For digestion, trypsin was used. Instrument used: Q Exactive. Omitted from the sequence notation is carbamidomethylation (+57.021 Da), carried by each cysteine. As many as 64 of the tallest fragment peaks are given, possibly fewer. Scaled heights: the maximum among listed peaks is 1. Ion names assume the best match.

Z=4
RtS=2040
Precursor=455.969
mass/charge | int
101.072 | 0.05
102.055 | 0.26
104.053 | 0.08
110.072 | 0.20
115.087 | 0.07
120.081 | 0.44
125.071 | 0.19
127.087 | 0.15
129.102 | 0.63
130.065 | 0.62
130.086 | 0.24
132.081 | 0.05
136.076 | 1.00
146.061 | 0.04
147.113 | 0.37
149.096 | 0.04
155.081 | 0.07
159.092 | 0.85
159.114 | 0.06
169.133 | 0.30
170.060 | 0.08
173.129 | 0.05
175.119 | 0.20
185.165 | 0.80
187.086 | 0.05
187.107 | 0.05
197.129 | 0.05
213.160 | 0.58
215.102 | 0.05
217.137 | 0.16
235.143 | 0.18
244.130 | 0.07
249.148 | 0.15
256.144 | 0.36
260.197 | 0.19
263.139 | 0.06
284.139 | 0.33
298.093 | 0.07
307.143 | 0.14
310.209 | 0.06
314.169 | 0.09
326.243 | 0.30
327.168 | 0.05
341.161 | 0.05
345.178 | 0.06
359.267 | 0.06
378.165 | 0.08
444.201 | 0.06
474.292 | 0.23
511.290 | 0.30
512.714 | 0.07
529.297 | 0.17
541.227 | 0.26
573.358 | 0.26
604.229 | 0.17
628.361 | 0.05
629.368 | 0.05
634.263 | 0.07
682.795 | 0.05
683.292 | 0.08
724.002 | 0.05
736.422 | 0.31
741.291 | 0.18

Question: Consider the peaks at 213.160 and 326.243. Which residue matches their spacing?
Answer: The two peaks differ by 113.083; this matches leucine or isoleucine (L/I), residue mass 113.084.

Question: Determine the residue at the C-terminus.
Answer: Lysine (K)

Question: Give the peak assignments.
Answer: {"147.113": "y1", "307.143": "y2", "444.201": "y3", "604.229": "y4", "741.291": "y5", "512.714": "y7++", "541.227": "y8++", "634.263": "y9++", "682.795": "y10++", "213.160": "b2", "326.243": "b3", "129.102": "y1-H2O", "130.086": "y1-NH3", "185.165": "a2", "341.161": "int. PWG", "104.053": "imm. M", "110.072": "imm. H", "159.092": "imm. W", "683.292": "y10++ iso1"}

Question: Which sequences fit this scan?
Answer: LVLMPWGPWHCHCK (0.99)